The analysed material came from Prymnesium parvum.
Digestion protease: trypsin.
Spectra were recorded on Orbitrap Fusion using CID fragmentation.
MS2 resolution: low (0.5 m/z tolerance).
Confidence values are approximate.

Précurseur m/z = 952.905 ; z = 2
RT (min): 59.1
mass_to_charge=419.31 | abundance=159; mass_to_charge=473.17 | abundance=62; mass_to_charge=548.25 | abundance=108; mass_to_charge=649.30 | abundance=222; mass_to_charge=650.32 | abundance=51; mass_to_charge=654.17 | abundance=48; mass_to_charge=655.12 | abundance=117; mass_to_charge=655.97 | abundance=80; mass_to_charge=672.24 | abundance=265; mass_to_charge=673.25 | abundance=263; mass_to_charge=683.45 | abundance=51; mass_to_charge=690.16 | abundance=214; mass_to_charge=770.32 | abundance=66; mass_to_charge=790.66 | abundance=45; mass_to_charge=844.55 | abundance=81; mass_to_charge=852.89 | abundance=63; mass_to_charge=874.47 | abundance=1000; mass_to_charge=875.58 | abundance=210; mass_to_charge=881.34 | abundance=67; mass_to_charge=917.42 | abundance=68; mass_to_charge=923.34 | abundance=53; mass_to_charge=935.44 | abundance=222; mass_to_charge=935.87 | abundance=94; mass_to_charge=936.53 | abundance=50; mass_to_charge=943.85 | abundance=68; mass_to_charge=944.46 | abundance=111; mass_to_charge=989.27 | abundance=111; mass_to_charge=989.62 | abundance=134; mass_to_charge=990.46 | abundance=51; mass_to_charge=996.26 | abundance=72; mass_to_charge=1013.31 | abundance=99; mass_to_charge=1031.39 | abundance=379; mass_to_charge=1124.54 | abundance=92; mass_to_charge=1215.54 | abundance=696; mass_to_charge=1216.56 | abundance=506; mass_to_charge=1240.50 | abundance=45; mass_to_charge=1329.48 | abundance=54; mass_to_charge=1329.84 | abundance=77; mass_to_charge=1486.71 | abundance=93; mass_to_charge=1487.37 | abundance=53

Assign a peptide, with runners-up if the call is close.
1. EATC[Carbamidomethyl]NNPEDPQTELMR (confidence 99%)

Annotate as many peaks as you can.
- 419.31: y3
- 548.25: y4 or a5
- 649.30: y5
- 650.32: y5 13C
- 672.24: b6-H2O
- 690.16: b6
- 770.32: b7-NH3
- 852.89: y14++
- 874.47: y7
- 875.58: y7 13C
- 943.85: precursor-H2O++
- 989.62: y8
- 990.46: y8 13C
- 1013.31: b9-H2O
- 1031.39: b9
- 1215.54: y10
- 1216.56: y10 13C
- 1486.71: b13

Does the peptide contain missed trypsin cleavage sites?
Missed sites: 0.

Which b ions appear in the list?
b6, b9 and b13.